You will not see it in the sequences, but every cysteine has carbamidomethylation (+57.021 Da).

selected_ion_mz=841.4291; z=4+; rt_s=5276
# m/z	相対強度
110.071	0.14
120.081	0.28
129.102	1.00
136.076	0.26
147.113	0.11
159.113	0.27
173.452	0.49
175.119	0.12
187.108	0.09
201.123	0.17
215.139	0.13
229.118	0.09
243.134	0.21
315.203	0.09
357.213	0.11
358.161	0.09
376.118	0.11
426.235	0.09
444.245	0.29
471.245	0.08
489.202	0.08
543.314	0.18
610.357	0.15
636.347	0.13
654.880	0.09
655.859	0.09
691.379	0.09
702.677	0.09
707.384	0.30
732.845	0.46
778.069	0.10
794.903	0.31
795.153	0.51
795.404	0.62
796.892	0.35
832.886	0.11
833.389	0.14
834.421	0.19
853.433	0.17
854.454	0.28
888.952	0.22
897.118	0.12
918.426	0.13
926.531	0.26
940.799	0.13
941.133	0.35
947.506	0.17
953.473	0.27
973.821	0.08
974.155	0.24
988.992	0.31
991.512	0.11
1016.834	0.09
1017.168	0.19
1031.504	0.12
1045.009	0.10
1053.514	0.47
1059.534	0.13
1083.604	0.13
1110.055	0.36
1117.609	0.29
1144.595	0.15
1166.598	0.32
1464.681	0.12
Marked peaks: y1 +R = 175.119; y5 = 636.347; y6 +A = 707.384; y7 +F = 854.454; y8 +H = 991.512; y13 = 1464.681; y13^2 = 732.845; y14^2 +K = 796.892; y15^2 +I = 853.433; y16^2 +A = 888.952; y17^2 +E = 953.473; y18^2 +A = 988.992; y19^2 +E = 1053.514; y19^3 = 702.677; y20^2 +I = 1110.055; y21^2 +L = 1166.598; y21^3 = 778.069; y24^3 +DEI = 897.118; y25^3 +M = 940.799; y26^3 +V = 973.821; y27^3 +E = 1016.834; y28^3 +K = 1059.534; y28^4 = 794.903; b2 +SV = 187.108; b3 +K = 315.203; b4 +E = 444.245; b5 +V = 543.314; b8 +MDE = 918.426; b9 +I = 1031.504; b10 +L = 1144.595; y19-NH3^2 = 1045.009; b4-H2O = 426.235; a2 = 159.113; int. EV-CO = 201.123; int. EI-CO = 215.139; int. EV = 229.118; int. EI = 243.134; int. VKE = 357.213; int. DEI = 358.161; int. MDE = 376.118; int. DEIL = 471.245; int. MDEI = 489.202; H immonium = 110.071; F immonium = 120.081; y28^4 iso1 = 795.153; y28^4 iso2 = 795.404; y25^3 iso1 = 941.133; y26^3 iso1 = 974.155; y27^3 iso1 = 1017.168
Matches: {"SVKEVMDEILIEAEAIKGAGCQHFATFVNR": "almost certain"}
Modified residues: only the fixed ones
Molecular formula: C147H236N40O46S2
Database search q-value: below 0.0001
Observed mass: 3361.687 Da

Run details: Species in the dataset: Sulfurospirillum multivorans and Sulfurospirillum cavolei NBRC 109482. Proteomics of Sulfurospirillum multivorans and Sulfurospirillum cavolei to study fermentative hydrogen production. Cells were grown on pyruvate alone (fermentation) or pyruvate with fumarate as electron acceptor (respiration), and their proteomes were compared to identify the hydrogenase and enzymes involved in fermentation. Sample conditions: material: cells; extract: crude extract, short SDS gel cleanup. Enzymatic digestion was performed using trypsin. Fragmentation: HCD; instrument: Orbitrap Fusion.